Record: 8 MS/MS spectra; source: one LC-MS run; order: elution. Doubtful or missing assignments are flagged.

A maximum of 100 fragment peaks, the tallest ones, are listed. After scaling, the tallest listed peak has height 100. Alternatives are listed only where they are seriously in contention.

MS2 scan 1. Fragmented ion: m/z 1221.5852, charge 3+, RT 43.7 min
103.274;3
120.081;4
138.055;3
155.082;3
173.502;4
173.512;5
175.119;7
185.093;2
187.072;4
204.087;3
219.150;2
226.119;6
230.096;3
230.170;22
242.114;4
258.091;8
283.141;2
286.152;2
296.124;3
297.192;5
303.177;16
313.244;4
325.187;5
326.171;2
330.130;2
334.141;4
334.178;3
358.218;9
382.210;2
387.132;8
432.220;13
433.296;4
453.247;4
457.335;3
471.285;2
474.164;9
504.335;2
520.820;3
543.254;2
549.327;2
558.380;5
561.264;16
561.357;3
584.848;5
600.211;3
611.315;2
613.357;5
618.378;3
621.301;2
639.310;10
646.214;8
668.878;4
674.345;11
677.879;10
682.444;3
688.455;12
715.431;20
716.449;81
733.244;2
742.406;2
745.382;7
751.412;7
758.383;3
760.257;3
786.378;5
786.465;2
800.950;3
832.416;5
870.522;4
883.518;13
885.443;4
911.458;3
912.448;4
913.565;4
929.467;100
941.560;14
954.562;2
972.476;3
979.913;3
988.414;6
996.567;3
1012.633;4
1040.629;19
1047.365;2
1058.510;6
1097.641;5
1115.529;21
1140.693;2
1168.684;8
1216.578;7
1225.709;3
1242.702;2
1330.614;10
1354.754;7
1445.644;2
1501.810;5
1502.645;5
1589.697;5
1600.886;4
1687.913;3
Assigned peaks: 175.12 (y1 +R), 303.18 (y2 +Q), 432.22 (y3 +E), 561.26 (y4 +E), 674.35 (y5 +L), 745.38 (y6 +A), 832.42 (y7 +S), 929.47 (y8 +P), 1058.51 (y9 +E), 1115.53 (y10 +G), 1216.58 (y11 +T), 1330.61 (y12 +N), 1445.64 (y13 +D), 1589.70 (y15 +SG), 988.41 (y18^2+ +PC[+57.0215]E), 716.45 (b5), 870.52 (b7 +PG), 941.56 (b8 +A), 471.29 (b8^2+), 1040.63 (b9 +V), 520.82 (b9^2+), 1097.64 (b10 +G), 549.33 (b10^2+), 1168.68 (b11 +A), 584.85 (b11^2+), 1225.71 (b12 +G), 613.36 (b12^2+), 1354.75 (b13 +E), 677.88 (b13^2+), 1501.81 (b14 +F), 751.41 (b14^2+), 1600.89 (b15 +V), 800.95 (b15^2+), 1687.91 (b16 +S), 286.15 (y2-17), 543.25 (y4-18), 911.46 (y8-18), 912.45 (y8-17), 979.91 (y18-17^2+), 242.11 (b3-18), 668.88 (b13-18^2+), 742.41 (b14-18^2+), 688.46 (a5), 913.57 (a8), 1012.63 (a9), 1140.69 (a11), 155.08 (int(PG)), 185.09 (int(SP)), 187.07 (int(GE)), 226.12 (int(PGA)), 230.10 (int(PC[+57.0215]-28)), 258.09 (int(PC[+57.0215])), 325.19 (int(PGAV)), 334.14 (int(GEF)), 334.18 (int(FVS)), 382.21 (int(PGAVG)), 387.13 (int(PC[+57.0215]E)), 453.25 (int(PGAVGA)), 457.34 (int(VK[+229.1629])), 474.16 (int(SPC[+57.0215]E)), 558.38 (int(TVK[+229.1629])), 646.21 (int(PC[+57.0215]ESGD)), 120.08 (F immonium), 230.17 (whole tag)
Putative peptide: SATVK[+229.1629]PGAVGAGEFVSPC[+57.0215]ESGDNTGEPSALEEQR, 0.99
Mods: a TMT 6/10/11-plex tag on K5 and carbamidomethylation on C18; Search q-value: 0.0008; Neutral mass: 3661.734 Da

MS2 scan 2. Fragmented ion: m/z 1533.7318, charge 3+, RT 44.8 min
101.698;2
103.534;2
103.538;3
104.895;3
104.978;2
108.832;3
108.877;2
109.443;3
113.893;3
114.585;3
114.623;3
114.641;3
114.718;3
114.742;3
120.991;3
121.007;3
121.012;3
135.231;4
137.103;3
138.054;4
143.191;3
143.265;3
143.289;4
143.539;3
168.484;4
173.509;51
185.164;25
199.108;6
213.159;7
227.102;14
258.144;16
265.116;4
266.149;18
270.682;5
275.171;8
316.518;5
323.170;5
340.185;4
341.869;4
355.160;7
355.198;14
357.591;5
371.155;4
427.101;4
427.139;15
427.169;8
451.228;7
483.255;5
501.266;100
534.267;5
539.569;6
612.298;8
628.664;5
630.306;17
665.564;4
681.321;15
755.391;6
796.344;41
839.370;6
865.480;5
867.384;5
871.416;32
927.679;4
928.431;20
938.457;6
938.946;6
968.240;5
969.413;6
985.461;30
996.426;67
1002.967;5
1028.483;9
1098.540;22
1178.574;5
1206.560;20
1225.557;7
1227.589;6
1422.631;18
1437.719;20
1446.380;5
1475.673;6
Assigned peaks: 871.42 (b5), 928.43 (b6 +G), 985.46 (b7 +G)
Putative peptide: [+229.1629]-YEEYGGGEELPEYPPQ[+0.9840]GFYPAPERPYVPPPPPPPDGLDR, 0.50; else [+229.1629]-YEEYGGGEELPEYPPQGFYPAPERPYVPPPPPPPDGLDR picked at isotope +1, 0.10; else [+229.1629]-LITRLENTQYDAANGMDDEEDFNNSPALGNNSPWNSK[+229.1629], 0.10; else anything else, 0.30
Neutral mass: 4598.174 Da

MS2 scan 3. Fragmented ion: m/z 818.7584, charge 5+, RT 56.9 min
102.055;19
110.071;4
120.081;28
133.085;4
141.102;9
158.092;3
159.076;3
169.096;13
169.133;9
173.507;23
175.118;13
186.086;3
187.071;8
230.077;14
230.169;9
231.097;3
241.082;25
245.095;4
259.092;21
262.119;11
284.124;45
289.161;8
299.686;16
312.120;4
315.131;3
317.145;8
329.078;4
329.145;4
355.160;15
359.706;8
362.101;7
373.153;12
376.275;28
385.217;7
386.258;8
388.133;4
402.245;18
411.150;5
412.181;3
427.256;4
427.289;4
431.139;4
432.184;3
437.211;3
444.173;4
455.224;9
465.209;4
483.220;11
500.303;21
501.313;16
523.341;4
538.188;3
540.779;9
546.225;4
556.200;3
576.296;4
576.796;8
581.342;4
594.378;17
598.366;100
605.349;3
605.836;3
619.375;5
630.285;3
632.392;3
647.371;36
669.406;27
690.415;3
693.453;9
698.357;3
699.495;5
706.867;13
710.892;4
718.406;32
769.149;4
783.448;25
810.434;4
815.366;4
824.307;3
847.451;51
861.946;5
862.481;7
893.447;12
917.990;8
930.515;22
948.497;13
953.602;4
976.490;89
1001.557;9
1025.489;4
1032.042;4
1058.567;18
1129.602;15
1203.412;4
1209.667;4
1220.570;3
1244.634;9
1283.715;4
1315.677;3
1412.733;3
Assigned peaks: 175.12 (y1 +R), 289.16 (y2 +N), 402.25 (y3 +I), 501.31 (y4 +V), 598.37 (y5 +P), 299.69 (y5^2+), 669.41 (y6 +A), 783.45 (y7 +N), 930.52 (y8 +F), 1001.56 (y9 +A), 1058.57 (y10 +G), 1129.60 (y11 +A), 1244.63 (y12 +D), 1315.68 (y13 +A), 1412.73 (y14 +P), 706.87 (y14^2+), 386.26 (b2 +[+229.1629]-GV), 500.30 (b3 +N), 647.37 (b4 +F), 718.41 (b5 +A), 847.45 (b6 +E), 976.49 (b7 +E), 1220.57 (b9 +PM[+15.9949]), 158.09 (y1-17), 385.22 (y3-17), 581.34 (y5-17), 698.36 (y14-17^2+), 619.38 (a4), 690.42 (a5), 948.50 (a7), 141.10 (int(AP-28)), 159.08 (int(GE-28)), 169.10 (int(AP)), 186.09 (int(NA)), 187.07 (int(GE)), 231.10 (int(EE-28)), 241.08 (int(EE-18)), 245.10 (int(PM[+15.9949])), 259.09 (int(EE)), 262.12 (int(NF)), 284.12 (int(PAD)), 315.13 (int(ADAG)), 355.16 (int(APAD)), 373.15 (int(PM[+15.9949]Q)), 388.13 (int(EEE)), 412.18 (int(PADAG)), 431.14 (int(EDGE)), 483.22 (int(PADAGA)), 102.06 (E immonium), 120.08 (F immonium), 230.17 (whole tag)
Putative peptide: [+229.1629]-GVNFAEEPM[+15.9949]QS[+79.9663]DSEDGEEEEAAPADAGAFNAPVINR picked at isotope +1, 0.50; else [+229.1629]-GVNFAEEPM[+15.9949]QSDS[+79.9663]EDGEEEEAAPADAGAFNAPVINR picked at isotope +1, 0.40; else [+229.1629]-GVNFAEEP[+15.9949]MQS[+79.9663]DSEDGEEEEAAPADAGAFNAPVINR picked at isotope +1, 0.10
These differ only in where the modification sits.
Neutral mass: 4088.756 Da (M+1 peak)

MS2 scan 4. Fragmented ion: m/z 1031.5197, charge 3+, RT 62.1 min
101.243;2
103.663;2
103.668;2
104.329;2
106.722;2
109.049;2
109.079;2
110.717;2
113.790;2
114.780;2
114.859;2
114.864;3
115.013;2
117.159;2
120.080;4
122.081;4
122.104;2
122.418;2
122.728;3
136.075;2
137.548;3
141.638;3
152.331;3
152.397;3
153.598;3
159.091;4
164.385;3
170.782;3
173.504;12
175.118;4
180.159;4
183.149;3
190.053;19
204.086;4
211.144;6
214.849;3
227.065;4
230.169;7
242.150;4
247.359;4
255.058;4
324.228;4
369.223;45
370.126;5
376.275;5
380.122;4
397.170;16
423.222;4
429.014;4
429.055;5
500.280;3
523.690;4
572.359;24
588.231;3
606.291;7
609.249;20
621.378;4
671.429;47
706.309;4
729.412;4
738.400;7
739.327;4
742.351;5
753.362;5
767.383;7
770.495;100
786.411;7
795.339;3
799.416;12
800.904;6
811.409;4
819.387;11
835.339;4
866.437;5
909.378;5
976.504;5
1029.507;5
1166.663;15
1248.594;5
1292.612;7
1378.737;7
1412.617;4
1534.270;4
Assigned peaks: 175.12 (y1 +R), 369.22 (y3 +PP), 795.34 (y7), 909.38 (y9 +GG), 572.36 (b3 +[+229.1629]-TLQ), 671.43 (b4 +V), 770.50 (b5 +V), 1166.66 (b9), 1378.74 (b11 +PD), 835.34 (y8-17), 811.41 (y9-98), 1292.61 (y13-98), 183.15 (int(PL-28)), 211.14 (int(PL)), 242.15 (int(LQ)), 324.23 (int(PLL)), 397.17 (int(PPSD)), 423.22 (int(PDPL)), 609.25 (int(PPSDPD)), 159.09 (W immonium), 230.17 (whole tag)
Putative peptide: [+229.1629]-TLQVVPPSDPDPLLASWHGGTGTS[+79.9663]PPR picked at isotope +1, 0.80; else [+229.1629]-TLQVVPPSDPDPLLASWHGGT[+79.9663]GTSPPR picked at isotope +1, 0.05; else anything else, 0.15
These differ only in where the modification sits.
Neutral mass: 3091.537 Da (M+1 peak)

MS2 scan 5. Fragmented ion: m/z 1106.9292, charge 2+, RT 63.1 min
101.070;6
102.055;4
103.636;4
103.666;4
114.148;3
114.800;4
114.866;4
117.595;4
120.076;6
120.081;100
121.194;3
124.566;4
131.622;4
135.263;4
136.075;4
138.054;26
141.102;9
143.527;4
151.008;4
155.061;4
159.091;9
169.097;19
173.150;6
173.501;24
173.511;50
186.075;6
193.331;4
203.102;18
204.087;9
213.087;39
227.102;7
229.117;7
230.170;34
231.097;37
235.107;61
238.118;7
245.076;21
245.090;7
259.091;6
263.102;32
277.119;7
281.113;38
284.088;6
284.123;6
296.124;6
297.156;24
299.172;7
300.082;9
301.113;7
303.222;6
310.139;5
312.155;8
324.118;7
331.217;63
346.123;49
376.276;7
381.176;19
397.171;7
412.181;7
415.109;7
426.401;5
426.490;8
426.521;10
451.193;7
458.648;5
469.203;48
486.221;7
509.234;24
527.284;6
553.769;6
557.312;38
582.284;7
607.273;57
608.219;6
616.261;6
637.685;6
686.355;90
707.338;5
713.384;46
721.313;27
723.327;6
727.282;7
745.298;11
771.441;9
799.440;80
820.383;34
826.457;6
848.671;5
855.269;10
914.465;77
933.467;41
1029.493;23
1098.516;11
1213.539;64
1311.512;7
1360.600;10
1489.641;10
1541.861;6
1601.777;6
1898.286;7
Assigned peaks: 281.11 (y2 +FD), 331.22 (b1 +[+229.1629]-T), 557.31 (b3 +PE), 686.36 (b4 +E), 799.44 (b5 +L), 914.47 (b6 +D), 1029.49 (b7 +D), 1311.51 (b9 +S[+79.9663]D), 263.10 (y2-18), 608.22 (y5-18), 1098.52 (b8-98), 1213.54 (b9-98), 1360.60 (b10-98), 1489.64 (b11-98), 303.22 (a1), 771.44 (a5), 346.12 (int(TED)), 102.06 (E immonium), 120.08 (F immonium), 230.17 (whole tag)
Putative peptide: [+229.1629]-TPEELDDS[+79.9663]DFETEDFD, 0.99
Mods: a TMT 6/10/11-plex tag on the N-terminus and phosphorylation on S8; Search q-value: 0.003; Neutral mass: 2211.844 Da

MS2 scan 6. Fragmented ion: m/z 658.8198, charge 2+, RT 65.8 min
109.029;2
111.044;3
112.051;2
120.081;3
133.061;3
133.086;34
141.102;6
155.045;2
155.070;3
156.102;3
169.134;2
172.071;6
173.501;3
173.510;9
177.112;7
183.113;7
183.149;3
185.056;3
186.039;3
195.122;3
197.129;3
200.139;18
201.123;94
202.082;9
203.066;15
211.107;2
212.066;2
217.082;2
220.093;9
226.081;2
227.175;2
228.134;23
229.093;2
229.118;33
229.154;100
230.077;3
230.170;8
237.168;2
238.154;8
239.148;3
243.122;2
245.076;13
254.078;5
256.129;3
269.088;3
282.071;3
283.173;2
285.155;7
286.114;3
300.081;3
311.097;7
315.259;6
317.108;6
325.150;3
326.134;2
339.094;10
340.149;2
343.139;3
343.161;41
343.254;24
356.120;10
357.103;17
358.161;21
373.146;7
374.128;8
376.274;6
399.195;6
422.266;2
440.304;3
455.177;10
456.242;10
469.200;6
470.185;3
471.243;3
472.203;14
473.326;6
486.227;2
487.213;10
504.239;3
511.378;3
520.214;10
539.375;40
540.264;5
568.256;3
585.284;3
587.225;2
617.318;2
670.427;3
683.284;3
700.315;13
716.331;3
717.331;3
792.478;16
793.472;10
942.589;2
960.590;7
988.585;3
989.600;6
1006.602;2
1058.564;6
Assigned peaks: 220.09 (y2 +NS), 504.24 (y5 +LGN), 617.32 (y6 +I), 229.12 (b2 +DI), 343.16 (b3 +N), 456.24 (b4 +L), 700.32 (b6 +DE), 202.08 (y2-18), 203.07 (y2-17), 317.11 (y3-17), 373.15 (y4-18), 374.13 (y4-17), 486.23 (y5-18), 487.21 (y5-17), 211.11 (b2-18), 325.15 (b3-18), 326.13 (b3-17), 683.28 (b6-17), 201.12 (a2), 285.16 (int(LGN)), 286.11 (int(GNN)), 340.15 (int(LDE-18)), 358.16 (int(LDE)), 399.20 (int(LGNN)), 471.24 (int(LDEI)), 472.20 (int(NLDE))
Putative peptide: DINLDEILGNNS, 0.99
Mods: none; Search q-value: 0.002; Neutral mass: 1315.625 Da

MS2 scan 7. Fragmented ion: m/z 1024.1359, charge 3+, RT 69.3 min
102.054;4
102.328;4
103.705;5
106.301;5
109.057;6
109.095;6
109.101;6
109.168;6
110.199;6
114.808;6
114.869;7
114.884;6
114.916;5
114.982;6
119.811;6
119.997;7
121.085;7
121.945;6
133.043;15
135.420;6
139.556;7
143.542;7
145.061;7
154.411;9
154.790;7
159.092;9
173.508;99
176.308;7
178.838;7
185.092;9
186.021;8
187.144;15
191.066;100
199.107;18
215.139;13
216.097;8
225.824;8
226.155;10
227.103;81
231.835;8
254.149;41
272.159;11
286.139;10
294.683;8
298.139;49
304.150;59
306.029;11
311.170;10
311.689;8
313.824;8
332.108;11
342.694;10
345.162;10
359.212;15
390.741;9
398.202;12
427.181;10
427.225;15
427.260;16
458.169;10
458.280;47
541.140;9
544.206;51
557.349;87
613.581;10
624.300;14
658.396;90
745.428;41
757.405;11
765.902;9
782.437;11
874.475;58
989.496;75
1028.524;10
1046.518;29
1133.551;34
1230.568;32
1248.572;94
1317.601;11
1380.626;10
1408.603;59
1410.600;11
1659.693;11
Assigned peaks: 191.07 (y2 +DG), 304.15 (y3 +L), 359.21 (b1 +[+229.1629]-E), 458.28 (b2 +V), 557.35 (b3 +V), 658.40 (b4 +T), 745.43 (b5 +S), 874.48 (b6 +E), 989.50 (b7 +D), 1046.52 (b8 +G), 1133.55 (b9 +S), 1248.57 (b10 +D), 1408.60 (b11 +C[+57.0215]), 286.14 (y3-18), 1230.57 (b10-18), 145.06 (int(GS)), 187.14 (int(TL-28)), 199.11 (int(PE-28)), 215.14 (int(TL)), 227.10 (int(PE)), 254.15 (int(LGT-18)), 272.16 (int(LGT)), 298.14 (int(PEA)), 332.11 (int(SED)), 458.17 (int(C[+57.0215]PEA)), 102.05 (E immonium), 133.04 (C(cam) immonium)
Putative peptide: [+229.1629]-EVVTSEDGSDC[+57.0215]PEAM[+15.9949]DLGTLSGIGTLDG, 0.70; else [+229.1629]-EVVTSEDGSDC[+57.0215]P[+15.9949]EAMDLGTLSGIGTLDG, 0.20
These differ only in where the modification sits.
Neutral mass: 3069.386 Da

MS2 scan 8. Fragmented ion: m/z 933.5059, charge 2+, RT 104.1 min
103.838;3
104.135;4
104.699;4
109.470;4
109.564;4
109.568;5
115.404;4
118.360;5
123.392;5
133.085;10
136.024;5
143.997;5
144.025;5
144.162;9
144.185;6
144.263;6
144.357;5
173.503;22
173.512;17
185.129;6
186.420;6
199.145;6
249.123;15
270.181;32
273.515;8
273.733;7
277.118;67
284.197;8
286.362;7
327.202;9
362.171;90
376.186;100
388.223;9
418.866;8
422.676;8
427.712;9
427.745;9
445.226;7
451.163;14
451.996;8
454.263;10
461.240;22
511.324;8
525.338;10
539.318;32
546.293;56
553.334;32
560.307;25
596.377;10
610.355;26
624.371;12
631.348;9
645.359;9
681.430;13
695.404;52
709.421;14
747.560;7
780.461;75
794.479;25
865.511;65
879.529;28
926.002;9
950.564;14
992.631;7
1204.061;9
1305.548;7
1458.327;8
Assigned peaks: 546.29 (y4), 454.26 (b2 +[+229.1629]-HS), 695.40 (b4 +LQ), 794.48 (b5 +V), 865.51 (b6 +A)
Putative peptide: [+229.1629]-HSLQVAQQQAEELR, 0.30; else anything else, 0.70
Neutral mass: 1864.997 Da

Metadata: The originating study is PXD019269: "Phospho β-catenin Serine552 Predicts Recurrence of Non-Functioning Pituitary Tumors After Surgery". The sample was obtained from Homo sapiens. Phosphoproteomic comparison of non-functioning pituitary neuroendocrine tumours grouped as non-invasive/non-recurrent, invasive and recurrent, aiming to find phosphorylation markers of recurrence after surgery. Tumour lysates were pooled per subgroup, TMT 4-plex labelled, combined, fractionated into 12 fractions and each fraction run in duplicate. The sample: material: pituitary tumour tissue; clinical group: non-functioning pituitary tumour; extract: TiO2 phosphopeptide enrichment; tmt channels: non-invasive/non-recurrent (126), invasive (127, 129), recurrent (130); fraction: bRPLC fraction 7. Protease: trypsin. The spectra come from LTQ Orbitrap, and fragmentation was by HCD.